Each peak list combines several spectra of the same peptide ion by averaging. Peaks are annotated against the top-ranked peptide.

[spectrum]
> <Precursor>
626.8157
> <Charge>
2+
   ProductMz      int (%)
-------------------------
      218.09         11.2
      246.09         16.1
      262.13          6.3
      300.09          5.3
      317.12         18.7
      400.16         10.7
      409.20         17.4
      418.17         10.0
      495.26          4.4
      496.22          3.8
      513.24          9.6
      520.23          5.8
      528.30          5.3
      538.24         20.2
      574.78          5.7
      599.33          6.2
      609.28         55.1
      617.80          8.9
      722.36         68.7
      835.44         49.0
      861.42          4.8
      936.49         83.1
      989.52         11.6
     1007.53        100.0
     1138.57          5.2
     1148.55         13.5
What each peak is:
* 262.13 = y2
* 409.20 = y3
* 538.24 = y4
* 609.28 = y5
* 722.36 = y6
* 835.44 = y7
* 936.49 = y8
* 1007.53 = y9
* 1138.57 = y10
* 246.09 = b2
* 317.12 = b3
* 418.17 = b4
* 520.23 = y4-H2O
* 989.52 = y9-H2O
* 495.26 = y9-H2O²⁺
* 300.09 = b3-NH3
* 400.16 = b4-H2O
* 513.24 = b5-H2O
* 218.09 = a2
* 617.80 = parent-H2O²⁺
Suggested sequence: NMATLLAEFDK
How sure: firm, 99%
Theoretical neutral mass: 1251.6169 Da | Bonds covered: 9 of 10

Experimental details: Taxonomy: Zea mays. Fragmentation mode: CID.